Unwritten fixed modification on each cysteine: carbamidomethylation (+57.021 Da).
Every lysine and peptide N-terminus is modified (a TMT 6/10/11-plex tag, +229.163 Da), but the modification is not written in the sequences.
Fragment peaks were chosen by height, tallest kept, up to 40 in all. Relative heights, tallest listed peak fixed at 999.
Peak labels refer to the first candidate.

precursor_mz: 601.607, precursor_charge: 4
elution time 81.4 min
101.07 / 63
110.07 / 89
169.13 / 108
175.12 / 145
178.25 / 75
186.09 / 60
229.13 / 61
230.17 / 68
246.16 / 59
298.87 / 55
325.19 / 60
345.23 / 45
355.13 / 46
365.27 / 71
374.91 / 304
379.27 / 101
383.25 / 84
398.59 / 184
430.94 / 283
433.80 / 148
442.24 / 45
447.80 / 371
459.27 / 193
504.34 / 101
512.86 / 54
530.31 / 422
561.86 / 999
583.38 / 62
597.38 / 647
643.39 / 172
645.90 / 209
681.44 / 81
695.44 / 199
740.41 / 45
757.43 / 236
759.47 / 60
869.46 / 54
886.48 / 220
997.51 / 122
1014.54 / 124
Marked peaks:
* 101.07 = immonium Q
* 110.07 = immonium H
* 175.12 = y(1)
* 186.09 = int(AN)
* 229.13 = y(2)-NH3
* 230.17 = tag ion
* 246.16 = y(2)
* 298.87 = b(4) 3+
* 325.19 = int(PVQ)
* 345.23 = y(3)
* 374.91 = b(6) 3+
* 379.27 = b(3) 2+
* 398.59 = b(7) 3+
* 430.94 = b(8) 3+
* 442.24 = y(4)-NH3
* 447.80 = b(4) 2+
* 459.27 = y(4)
* 504.34 = b(5) 2+
* 530.31 = y(5)
* 561.86 = b(6) 2+
* 597.38 = b(7) 2+
* 643.39 = y(6)
* 645.90 = b(8) 2+
* 695.44 = b(9) 2+
* 740.41 = y(7)-NH3
* 757.43 = y(7)
* 759.47 = b(10) 2+
* 869.46 = y(8)-NH3
* 886.48 = y(8)
* 997.51 = y(9)-NH3
* 1014.54 = y(9)
ID: GKIHLDAPVQENLANVAR, 0.99
Molecular formula: C100[13C]8H181N29[15N]2O30 | Theoretical neutral mass: 2402.3800 Da | Backbone bonds with an ion: 15 of 17 | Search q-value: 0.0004 | Species: Desulfitobacterium hafniense | Residues the ladder does not order: G1-I3

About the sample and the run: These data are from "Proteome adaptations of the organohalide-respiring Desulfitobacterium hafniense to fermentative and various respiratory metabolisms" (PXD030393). Species of origin: Desulfitobacterium hafniense DCB-2. Recorded for this sample: strain: DCB-2; material: cells; extract: OFF-Gel peptide fraction; fraction: 09. Cleavage enzyme: trypsin. The instrument in this experiment was Orbitrap Fusion Lumos; ions were fragmented by HCD.